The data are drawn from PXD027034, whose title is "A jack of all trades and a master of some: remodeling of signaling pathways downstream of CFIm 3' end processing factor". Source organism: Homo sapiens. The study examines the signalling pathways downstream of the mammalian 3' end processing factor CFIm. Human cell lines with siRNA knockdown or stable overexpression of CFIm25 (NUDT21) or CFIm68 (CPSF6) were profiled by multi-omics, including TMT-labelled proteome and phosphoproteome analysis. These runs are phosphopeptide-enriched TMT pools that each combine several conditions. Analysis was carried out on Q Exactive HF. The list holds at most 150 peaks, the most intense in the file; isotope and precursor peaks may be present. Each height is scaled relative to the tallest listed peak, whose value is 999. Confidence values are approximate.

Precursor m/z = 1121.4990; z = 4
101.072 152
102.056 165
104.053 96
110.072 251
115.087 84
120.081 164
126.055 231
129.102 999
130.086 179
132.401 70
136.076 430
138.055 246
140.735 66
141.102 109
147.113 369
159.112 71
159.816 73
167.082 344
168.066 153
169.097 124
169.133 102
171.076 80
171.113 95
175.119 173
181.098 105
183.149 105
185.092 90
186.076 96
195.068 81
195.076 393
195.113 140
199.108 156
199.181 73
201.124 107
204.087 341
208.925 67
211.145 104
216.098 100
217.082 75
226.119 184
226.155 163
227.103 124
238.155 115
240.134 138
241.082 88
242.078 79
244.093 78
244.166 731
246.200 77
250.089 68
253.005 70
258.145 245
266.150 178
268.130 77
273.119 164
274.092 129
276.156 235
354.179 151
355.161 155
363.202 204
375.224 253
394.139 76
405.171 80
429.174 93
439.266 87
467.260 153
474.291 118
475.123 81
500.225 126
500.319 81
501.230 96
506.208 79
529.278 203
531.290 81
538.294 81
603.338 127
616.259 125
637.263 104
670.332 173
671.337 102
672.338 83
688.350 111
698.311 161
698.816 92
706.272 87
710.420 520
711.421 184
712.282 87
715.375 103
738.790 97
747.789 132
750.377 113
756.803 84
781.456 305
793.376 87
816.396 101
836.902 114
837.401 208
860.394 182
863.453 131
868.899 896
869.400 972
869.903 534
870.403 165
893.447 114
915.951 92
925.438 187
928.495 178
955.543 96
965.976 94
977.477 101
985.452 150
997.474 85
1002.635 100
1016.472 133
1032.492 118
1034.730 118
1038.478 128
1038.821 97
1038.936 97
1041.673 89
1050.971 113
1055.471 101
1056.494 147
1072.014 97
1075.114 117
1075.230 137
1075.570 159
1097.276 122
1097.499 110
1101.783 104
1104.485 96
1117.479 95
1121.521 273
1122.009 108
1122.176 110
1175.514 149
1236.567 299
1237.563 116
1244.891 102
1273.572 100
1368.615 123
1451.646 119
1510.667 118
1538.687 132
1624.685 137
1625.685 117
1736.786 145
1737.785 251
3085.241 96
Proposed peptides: unknown
Measured neutral mass: 4481.967 Da